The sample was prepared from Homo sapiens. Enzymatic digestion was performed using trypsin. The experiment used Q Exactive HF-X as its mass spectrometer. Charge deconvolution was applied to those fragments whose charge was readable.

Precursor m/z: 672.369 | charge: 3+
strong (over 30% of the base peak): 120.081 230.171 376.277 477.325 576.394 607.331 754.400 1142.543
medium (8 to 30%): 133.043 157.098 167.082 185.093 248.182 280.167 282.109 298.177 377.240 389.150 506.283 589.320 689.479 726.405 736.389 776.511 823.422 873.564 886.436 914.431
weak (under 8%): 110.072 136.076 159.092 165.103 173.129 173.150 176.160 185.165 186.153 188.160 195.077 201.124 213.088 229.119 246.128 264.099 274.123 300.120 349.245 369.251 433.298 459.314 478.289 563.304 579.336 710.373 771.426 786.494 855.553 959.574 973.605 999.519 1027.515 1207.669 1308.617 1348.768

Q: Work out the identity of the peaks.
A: y2 477.325 | y3 576.394 | tag ion 230.171 | b7 1142.543 | b3 607.331 | y1 376.277 | b4 754.400 | imm F 120.081 | b5 914.431 | b2 506.283 | imm C(cam) 133.043 | y6 873.564 | int. PS-H2O 167.082 | int. PS 185.093 | y4 689.479 | y5 776.511 | int. PSL-H2O 280.167 | int. PS-CO 157.098 | a5 886.436 | int. PSL 298.177 | b3-H2O 589.320 | b1 377.240 | a4 726.405 | int. C[+57.0215]LD 389.150 | int. DPS-H2O 282.109 | b4-H2O 736.389 | b6 1027.515 | int. SL 201.124 | int. C[+57.0215]L-CO 246.128 | a3 579.336 | a1 349.245 | int. C[+57.0215]L 274.123 | b9-H2O 1308.617 | int. LD 229.119 | int. DPS 300.120 | int. SL-CO 173.129 | a2 478.289 | int. DP 213.088 | a6 999.519 | y2-H2O 459.314 | y6-H2O 855.553

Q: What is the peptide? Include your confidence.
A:
* [+229.1629]-FETFC[+57.0215]LDPSLVTK[+229.1629]	99%

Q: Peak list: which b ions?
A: b1, b2, b3, b4, b5, b6 and b7.